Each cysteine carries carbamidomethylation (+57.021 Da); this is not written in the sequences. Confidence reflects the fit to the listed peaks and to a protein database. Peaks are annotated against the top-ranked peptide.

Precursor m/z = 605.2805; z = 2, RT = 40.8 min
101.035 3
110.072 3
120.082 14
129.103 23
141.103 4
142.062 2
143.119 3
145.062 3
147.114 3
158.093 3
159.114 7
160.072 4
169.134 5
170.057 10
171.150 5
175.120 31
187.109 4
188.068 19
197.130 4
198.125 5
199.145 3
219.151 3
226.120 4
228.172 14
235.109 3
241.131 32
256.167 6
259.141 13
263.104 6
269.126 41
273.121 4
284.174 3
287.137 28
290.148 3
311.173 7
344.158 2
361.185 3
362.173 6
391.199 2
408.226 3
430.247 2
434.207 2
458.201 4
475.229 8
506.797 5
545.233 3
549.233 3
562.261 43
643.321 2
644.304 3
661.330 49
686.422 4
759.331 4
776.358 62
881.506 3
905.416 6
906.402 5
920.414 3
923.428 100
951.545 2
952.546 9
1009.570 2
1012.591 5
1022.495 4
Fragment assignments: y8 (923.428), y7 (776.358), y6 (661.330), y5 (562.261), b3-H2O (269.126), y1 (175.120), b3 (287.137), b2 (188.068), Imm-F (120.082), a3 (259.141), b2-H2O (170.057), y4 (475.229), int. SV-CO (159.114), int. FD (263.104), y8-H2O (905.416), int. VFD (362.173), y8-NH3 (906.402), y2-NH3 (273.121), y9 (1022.495), y7-NH3 (759.331), y4-NH3 (458.201), a2 (160.072), int. SV (187.109), y2 (290.148), y1-NH3 (158.093), y5-NH3 (545.233), b1 (101.035), int. FD-CO (235.109), y3 (361.185), b5 (549.233), y6-NH3 (644.304), b9 (920.414), b4 (434.207), y3-NH3 (344.158), y6-H2O (643.321)
Rank 1: [Carbamyl]-GSVFDVSNADR - 99%
Molecular formula: C49H76N16O20; Theoretical neutral mass: 1208.5422 Da; Mass error: +3.5 ppm; Explained intensity: 75%; Cleavages seen: 10 of 10; Precursor neutral mass: 1208.546 Da; Residues the ladder does not order: none

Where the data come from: This one is from Homo sapiens. The sample: clinical group: histologically normal; time: adult; material: heart; extract: basic reversed-phase peptide fractionation; method: basic reversed-phase fractionation, LTQ Orbitrap Velos; fraction: 20. These are HCD spectra.